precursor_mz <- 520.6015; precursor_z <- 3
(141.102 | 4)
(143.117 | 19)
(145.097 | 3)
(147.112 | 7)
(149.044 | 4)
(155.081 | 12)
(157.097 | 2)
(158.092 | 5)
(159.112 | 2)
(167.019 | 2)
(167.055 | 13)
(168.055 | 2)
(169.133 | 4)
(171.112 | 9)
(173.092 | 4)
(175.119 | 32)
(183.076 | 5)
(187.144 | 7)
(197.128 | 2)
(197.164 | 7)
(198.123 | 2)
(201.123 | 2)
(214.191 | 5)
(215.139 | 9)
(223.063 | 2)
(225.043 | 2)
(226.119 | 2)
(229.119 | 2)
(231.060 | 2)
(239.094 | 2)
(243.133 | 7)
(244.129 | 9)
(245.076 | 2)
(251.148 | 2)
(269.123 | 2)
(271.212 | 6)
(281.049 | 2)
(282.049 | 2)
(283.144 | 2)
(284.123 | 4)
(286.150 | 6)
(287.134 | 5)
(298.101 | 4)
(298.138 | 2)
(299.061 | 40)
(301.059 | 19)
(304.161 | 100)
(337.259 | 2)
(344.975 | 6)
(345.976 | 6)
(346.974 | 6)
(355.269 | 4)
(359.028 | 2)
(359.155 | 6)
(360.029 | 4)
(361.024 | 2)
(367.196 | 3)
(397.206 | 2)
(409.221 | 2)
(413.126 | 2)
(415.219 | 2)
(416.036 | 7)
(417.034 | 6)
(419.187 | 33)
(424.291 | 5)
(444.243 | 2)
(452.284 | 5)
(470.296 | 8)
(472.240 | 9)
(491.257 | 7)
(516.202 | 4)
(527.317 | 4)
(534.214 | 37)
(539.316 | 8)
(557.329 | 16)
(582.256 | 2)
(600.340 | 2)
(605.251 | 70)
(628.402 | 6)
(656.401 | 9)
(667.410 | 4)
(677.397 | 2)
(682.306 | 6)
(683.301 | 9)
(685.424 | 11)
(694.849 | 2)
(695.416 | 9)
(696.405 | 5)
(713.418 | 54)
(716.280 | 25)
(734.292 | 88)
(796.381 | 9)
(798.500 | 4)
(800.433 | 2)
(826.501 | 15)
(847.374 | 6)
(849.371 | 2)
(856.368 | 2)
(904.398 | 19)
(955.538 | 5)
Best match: KILDSVGIEADDER [0.99]
Precursor mass error: -0.8 ppm
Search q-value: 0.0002
Precursor neutral mass: 1558.783 Da
Peak labels: 143.117 [internal-GI-CO], 157.097 [internal-VG], 158.092 [y1-NH3], 169.133 [b3-H2O++], 171.112 [internal-GI], 175.119 [y1], 201.123 [internal-LD-CO], 214.191 [a2], 215.139 [internal-IE-CO], 226.119 [internal-SVG-H2O], 229.119 [internal-LD], 231.060 [internal-DD], 243.133 [internal-IE], 244.129 [internal-SVG], 245.076 [internal-DE], 286.150 [y2-H2O], 287.134 [y2-NH3], 304.161 [y2], 337.259 [b3-H2O], 355.269 [b3], 359.155 [internal-DSVG], 415.219 [internal-LDSV], 419.187 [y3], 452.284 [b4-H2O], 470.296 [b4], 516.202 [y4-H2O], 534.214 [y4], 539.316 [b5-H2O], 557.329 [b5], 605.251 [y5], 628.402 [a6], 656.401 [b6], 685.424 [a7], 713.418 [b7], 716.280 [y6-H2O], 734.292 [y6], 826.501 [b8], 847.374 [y7], 904.398 [y8], 955.538 [b9]

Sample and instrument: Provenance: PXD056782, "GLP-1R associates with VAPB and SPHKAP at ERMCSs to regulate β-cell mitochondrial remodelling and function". The origin of the sample is Rattus norvegicus. Enzyme used for proteolysis: trypsin. Which instrument and fragmentation? Q Exactive and HCD.